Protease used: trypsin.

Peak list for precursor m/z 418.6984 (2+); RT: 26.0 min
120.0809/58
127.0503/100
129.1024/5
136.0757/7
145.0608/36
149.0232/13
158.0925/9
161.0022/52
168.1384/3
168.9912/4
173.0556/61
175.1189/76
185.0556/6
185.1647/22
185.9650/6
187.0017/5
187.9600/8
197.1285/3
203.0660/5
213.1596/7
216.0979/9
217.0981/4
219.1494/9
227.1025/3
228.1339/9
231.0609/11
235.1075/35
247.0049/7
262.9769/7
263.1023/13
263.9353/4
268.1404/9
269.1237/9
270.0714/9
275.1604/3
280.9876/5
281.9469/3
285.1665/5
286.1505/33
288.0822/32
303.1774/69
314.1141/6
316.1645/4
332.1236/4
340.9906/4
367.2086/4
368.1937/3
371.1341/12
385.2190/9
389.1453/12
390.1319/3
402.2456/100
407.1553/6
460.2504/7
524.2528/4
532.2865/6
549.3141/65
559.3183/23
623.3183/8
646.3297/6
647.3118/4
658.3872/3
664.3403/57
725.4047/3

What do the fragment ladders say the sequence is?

Charge 2+ and m/z 418.6984 put the neutral mass of the precursor at 835.382 Da.

y ladder from the C-terminus, baseline water + proton = 19.018:
y1 175.1189: +156.1011 = R
y2 303.1774: +128.0585 = Q
y3 402.2456: +99.0682 = V
y4 549.3141: +147.0685 = F
y5 664.3403: +115.0262 = D
Final y -> MH+: 172.05 = a gap that may be D + G (this step gives no order)

b ions, from the N-terminus, starting at a proton (1.007):
b2 173.0556: +172.0483 = a gap that may be D + G (this step gives no order)
b3 288.0822: +115.0266 = D

From these steps alone: <gap 172.0483>DFVQR.

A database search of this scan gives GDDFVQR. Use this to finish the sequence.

172.0483: GD, 172.048 by calculation
Whole peptide: calculated 835.382 Da, measured 835.382.

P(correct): 99%
Peak annotations: imm. F = 120.0809, a2 = 145.0608, y1-NH3 = 158.0925, b2 = 173.0556, y1 = 175.1189, DD-CO internal = 203.0660, VQ internal = 228.1339, DD internal = 231.0609, DF-CO internal = 235.1075, DF internal = 263.1023, b3-H2O = 270.0714, y4^2+ = 275.1604, y2-H2O = 285.1665, y2-NH3 = 286.1505, b3 = 288.0822, y2 = 303.1774, y3-NH3 = 385.2190, y3 = 402.2456, y4-NH3 = 532.2865, y4 = 549.3141, y5-H2O = 646.3297, y5-NH3 = 647.3118, y5 = 664.3403